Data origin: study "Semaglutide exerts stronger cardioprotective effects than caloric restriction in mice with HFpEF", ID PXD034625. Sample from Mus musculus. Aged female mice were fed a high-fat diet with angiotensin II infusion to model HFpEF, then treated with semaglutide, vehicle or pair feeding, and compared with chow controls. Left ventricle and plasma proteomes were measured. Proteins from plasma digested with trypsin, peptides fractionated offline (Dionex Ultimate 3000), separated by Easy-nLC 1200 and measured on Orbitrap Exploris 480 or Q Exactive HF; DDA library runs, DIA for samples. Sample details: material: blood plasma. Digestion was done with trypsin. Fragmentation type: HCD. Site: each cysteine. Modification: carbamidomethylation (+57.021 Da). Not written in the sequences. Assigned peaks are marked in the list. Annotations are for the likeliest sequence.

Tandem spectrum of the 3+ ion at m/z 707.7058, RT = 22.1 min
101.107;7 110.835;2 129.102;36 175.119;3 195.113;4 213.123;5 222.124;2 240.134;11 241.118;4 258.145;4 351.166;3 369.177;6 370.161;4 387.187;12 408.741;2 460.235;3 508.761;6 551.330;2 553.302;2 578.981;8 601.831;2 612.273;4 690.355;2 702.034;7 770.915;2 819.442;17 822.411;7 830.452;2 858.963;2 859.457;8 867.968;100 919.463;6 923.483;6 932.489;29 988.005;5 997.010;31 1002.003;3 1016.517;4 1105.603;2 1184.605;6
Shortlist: not identified